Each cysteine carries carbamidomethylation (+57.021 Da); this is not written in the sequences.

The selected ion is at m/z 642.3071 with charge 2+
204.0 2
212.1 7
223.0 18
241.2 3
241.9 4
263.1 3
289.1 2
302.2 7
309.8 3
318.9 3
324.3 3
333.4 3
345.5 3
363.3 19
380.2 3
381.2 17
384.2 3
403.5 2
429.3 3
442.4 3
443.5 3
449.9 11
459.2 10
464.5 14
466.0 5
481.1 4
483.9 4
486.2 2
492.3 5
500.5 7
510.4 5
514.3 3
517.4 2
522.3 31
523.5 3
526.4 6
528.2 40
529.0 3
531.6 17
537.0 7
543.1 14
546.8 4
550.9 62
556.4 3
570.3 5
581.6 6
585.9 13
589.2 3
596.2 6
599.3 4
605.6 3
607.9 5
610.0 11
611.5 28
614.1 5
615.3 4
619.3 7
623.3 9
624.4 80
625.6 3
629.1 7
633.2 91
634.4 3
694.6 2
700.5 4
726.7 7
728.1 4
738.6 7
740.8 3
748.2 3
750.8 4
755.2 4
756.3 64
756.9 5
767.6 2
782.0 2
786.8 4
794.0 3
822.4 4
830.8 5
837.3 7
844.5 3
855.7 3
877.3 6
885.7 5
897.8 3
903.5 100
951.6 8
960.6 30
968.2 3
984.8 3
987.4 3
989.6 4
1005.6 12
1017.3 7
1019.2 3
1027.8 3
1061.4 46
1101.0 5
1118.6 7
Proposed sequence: GYLGHDIFGTGF, 98%
Mods: none | Calculated monoisotopic mass: 1282.5982 Da | Precursor error: +1.1 ppm | Intensity explained: 40% | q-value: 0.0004 | Species: Acetobacterium wieringae | Precursor neutral mass: 1282.600 Da | Specificity: one end was not made by the enzyme | Order not shown by the fragments: G1-H5, D6-F8
Ions assigned: 903.5 [b8]; 633.2 [precursor-H2O 2+]; 756.3 [y7]; 1061.4 [b10]; 528.2 [y5 or b5]; 960.6 [b9]; 223.0 [y2]; 381.2 [y4]; 623.3 [y6-H2O]; 1118.6 [b11]

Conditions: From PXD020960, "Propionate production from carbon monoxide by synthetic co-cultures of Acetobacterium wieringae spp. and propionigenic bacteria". The study covers Acetobacterium wieringae and Anaerotignum neopropionicum DSM 3847. Conditions of this sample: strain: Acetobacterium wieringae strain JM + Anaerotignum neopropionicum DSM 3847; material: cell pellet; treatment: carbon monoxide with 20 mM acetate; medium: basal medium with 1 mM formate, 0.1 g/L yeast extract, 20 mM acetate, CO/N2/CO2 (50:30:20) headspace; time: day 15; extract: SDS lysate, in-gel trypsin digest; fraction: gel slice 2. Proteins were cut into peptides with trypsin. Instrument: LTQ Orbitrap, CID. The fragment scans are low resolution (about ±0.5 m/z).